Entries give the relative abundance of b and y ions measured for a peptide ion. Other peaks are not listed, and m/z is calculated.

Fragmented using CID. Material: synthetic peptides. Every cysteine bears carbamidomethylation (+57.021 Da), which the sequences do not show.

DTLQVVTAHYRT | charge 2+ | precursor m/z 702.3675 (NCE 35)
217.082; 2 = b(2)
276.167; 5 = y(2)
330.166; 4 = b(3)
424.225; 3 = y(7)^2+
439.230; 21 = y(3)
458.225; 13 = b(4)
473.759; 3 = y(8)^2+
537.788; 9 = y(9)^2+
557.293; 21 = b(5)
576.289; 40 = y(4)
594.330; 15 = y(10)^2+
642.838; 46 = b(11)^2+
644.854; 17 = y(11)^2+
647.326; 34 = y(5)
656.361; 10 = b(6)
748.374; 80 = y(6)
757.409; 4 = b(7)
828.446; 5 = b(8)
847.442; 100 = y(7)
946.510; 56 = y(8)
965.505; 13 = b(9)
1074.569; 16 = y(9)
1128.568; 7 = b(10)
1187.653; 2 = y(10)

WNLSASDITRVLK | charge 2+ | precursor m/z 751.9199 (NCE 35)
260.197; 8 = y(2)
301.130; 38 = b(2)
359.265; 10 = y(3)
414.214; 20 = b(3)
422.766; 3 = y(7)^2+
466.282; 7 = y(8)^2+
501.246; 11 = b(4)
515.366; 18 = y(4)
545.317; 8 = y(10)^2+
572.283; 21 = b(5)
601.859; 57 = y(11)^2+
616.414; 62 = y(5)
622.325; 21 = b(11)^2+
658.880; 21 = y(12)^2+
659.315; 25 = b(6)
678.867; 16 = b(12)^2+
729.498; 100 = y(6)
774.342; 16 = b(7)
844.525; 28 = y(7)
887.426; 7 = b(8)
931.557; 64 = y(8)
988.473; 3 = b(9)
1002.594; 49 = y(9)
1089.626; 80 = y(10)
1144.575; 13 = b(10)
1202.710; 38 = y(11)
1243.643; 39 = b(11)
1316.753; 3 = y(12)
1356.727; 39 = b(12)

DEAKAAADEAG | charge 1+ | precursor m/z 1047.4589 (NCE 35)
444.209; 6 = b(4)
515.246; 19 = b(5)
533.220; 1 = y(6)
586.283; 32 = b(6)
604.257; 3 = y(7)
657.320; 67 = b(7)
732.352; 5 = y(8)
772.347; 43 = b(8)
803.389; 42 = y(9)
901.390; 46 = b(9)
932.432; 38 = y(10)
972.427; 100 = b(10)

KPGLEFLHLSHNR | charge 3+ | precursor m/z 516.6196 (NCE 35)
175.119; 2 = y(1)
226.155; 3 = b(2)
289.162; 2 = y(2)
313.672; 3 = y(5)^2+
382.202; 9 = y(6)^2+
426.221; 6 = y(3)
461.761; 21 = b(8)^2+
512.278; 1 = y(8)^2+
513.253; 7 = y(4)
525.303; 2 = b(5)
561.819; 4 = b(10)^2+
576.799; 2 = y(9)^2+
626.337; 19 = y(5)
630.348; 2 = b(11)^2+
633.341; 2 = y(10)^2+
661.852; 22 = y(11)^2+
672.372; 2 = b(6)
687.370; 3 = b(12)^2+
710.378; 100 = y(12)^2+
763.396; 4 = y(6)
785.456; 7 = b(7)
922.515; 2 = b(8)

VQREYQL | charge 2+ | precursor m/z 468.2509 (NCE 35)
228.134; 7 = b(2)
260.160; 5 = y(2)
338.674; 5 = b(5)^2+
384.235; 7 = b(3)
402.704; 100 = b(6)^2+
418.717; 3 = y(6)^2+
423.224; 4 = y(3)
513.278; 7 = b(4)
552.266; 2 = y(4)
676.341; 20 = b(5)
708.367; 17 = y(5)
804.400; 17 = b(6)
836.426; 2 = y(6)

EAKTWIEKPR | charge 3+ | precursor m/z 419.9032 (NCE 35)
272.172; 1 = y(2)
400.267; 2 = y(3)
414.740; 100 = y(6)^2+
465.264; 2 = y(7)^2+
529.309; 4 = y(4)

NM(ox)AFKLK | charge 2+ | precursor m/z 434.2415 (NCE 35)
147.113; 9 = y(1)
260.197; 14 = y(2)
262.086; 42 = b(2)
303.702; 2 = y(5)^2+
304.647; 1 = b(5)^2+
333.123; 16 = b(3)
377.220; 33 = y(6)^2+
388.292; 12 = y(3)
480.191; 8 = b(4)
535.360; 28 = y(4)
606.397; 100 = y(5)
608.286; 7 = b(5)
721.370; 19 = b(6)
753.433; 4 = y(6)

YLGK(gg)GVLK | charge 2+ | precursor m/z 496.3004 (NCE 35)
147.113; 2 = y(1)
260.197; 4 = y(2)
277.155; 18 = b(2)
334.176; 1 = b(3)
358.227; 3 = y(6)^2+
359.265; 1 = y(3)
414.769; 8 = y(7)^2+
416.287; 8 = y(4)
576.314; 4 = b(4)
658.425; 4 = y(5)
715.446; 100 = y(6)
732.404; 5 = b(6)
828.530; 5 = y(7)
845.488; 10 = b(7)

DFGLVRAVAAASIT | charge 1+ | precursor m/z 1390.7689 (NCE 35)
688.378; 2 = b(6)
859.500; 1 = y(9)
929.520; 1 = b(9)
1000.557; 1 = b(10)
1071.595; 3 = b(11)
1128.674; 7 = y(12)
1158.627; 5 = b(12)
1271.711; 13 = b(13)
1275.742; 100 = y(13)

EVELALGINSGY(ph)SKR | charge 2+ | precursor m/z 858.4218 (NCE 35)
303.214; 1 = y(2)
358.161; 4 = b(3)
390.246; 4 = y(3)
446.190; 1 = y(7)^2+
471.245; 4 = b(4)
502.732; 1 = y(8)^2+
531.242; 4 = y(9)^2+
542.282; 12 = b(5)
587.784; 8 = y(10)^2+
623.303; 15 = y(11)^2+
633.276; 5 = y(4)
655.366; 7 = b(6)
679.845; 23 = y(12)^2+
690.297; 13 = y(5)
712.388; 14 = b(7)
744.366; 15 = y(13)^2+
771.366; 2 = b(14)^2+
777.329; 23 = y(6)
793.901; 10 = y(14)^2+
825.472; 14 = b(8)
891.372; 56 = y(7)
939.515; 1 = b(9)
1004.456; 21 = y(8)
1026.547; 3 = b(10)
1061.478; 100 = y(9)
1174.562; 42 = y(10)
1245.599; 18 = y(11)
1326.598; 1 = b(12)
1358.683; 3 = y(12)
1541.725; 2 = b(14)

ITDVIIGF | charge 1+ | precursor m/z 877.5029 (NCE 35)
330.166; 3 = b(3)
429.234; 21 = b(4)
449.276; 5 = y(4)
542.318; 99 = b(5)
548.344; 3 = y(5)
655.403; 100 = b(6)
663.371; 3 = y(6)
712.424; 86 = b(7)
764.419; 4 = y(7)

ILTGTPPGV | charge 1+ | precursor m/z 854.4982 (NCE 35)
272.160; 7 = y(3)
369.213; 100 = y(4)
470.261; 2 = y(5)
527.282; 2 = y(6)
583.345; 3 = b(6)
628.330; 7 = y(7)
737.419; 5 = b(8)

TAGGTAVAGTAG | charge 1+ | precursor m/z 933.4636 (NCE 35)
459.220; 2 = b(6)
475.251; 12 = y(6)
546.288; 2 = y(7)
558.288; 27 = b(7)
629.325; 25 = b(8)
647.336; 2 = y(8)
686.347; 25 = b(9)
761.379; 15 = y(10)
787.394; 35 = b(10)
858.432; 100 = b(11)